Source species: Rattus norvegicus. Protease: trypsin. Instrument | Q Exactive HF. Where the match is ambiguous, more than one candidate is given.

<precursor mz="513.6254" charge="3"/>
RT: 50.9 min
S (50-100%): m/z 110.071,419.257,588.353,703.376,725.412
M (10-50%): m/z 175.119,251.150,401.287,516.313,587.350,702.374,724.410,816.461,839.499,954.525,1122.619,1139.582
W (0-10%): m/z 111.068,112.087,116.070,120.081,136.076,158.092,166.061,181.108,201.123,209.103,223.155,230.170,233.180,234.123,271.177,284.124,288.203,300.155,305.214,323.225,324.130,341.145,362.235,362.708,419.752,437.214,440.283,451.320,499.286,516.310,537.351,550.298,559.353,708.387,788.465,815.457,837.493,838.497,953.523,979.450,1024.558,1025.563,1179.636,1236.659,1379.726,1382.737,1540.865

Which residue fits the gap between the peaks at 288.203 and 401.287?
The distance between the peaks is 113.084, which fits the residue mass of leucine or isoleucine (L/I), 113.084.

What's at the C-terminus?
R, arginine.

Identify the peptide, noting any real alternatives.
(+304.21)-GGPADLHADLLR
Posterior probability: 99%
Other contenders: -

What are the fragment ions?
175.119: y1 +R
288.203: y2 +L
401.287: y3 +L
516.313: y4 +D
724.410: y6 +HA
362.708: y6++
837.493: y7 +L
362.235: b1 +(+304.21)-G
419.257: b2 +G
516.310: b3 +P
587.350: b4 +A
702.374: b5 +D
815.457: b6 +L
158.092: y1-NH3
271.177: y2-NH3
499.286: y4-NH3
559.353: a4
181.108: internal HA-CO
209.103: internal HA
223.155: internal LH-CO
251.150: internal LH
284.124: internal PAD
300.155: internal ADL
324.130: internal HAD
341.145: internal GPAD
437.214: internal ADLH
110.071: H immonium
112.087: R-NH3 immonium
305.214: whole tag

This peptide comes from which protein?
Succinate-semialdehyde dehydrogenase, mitochondrial (Aldh5a1, P51650), residues 37 to 48.

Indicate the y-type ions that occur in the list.
y1, y2, y3, y4, y6 and y7.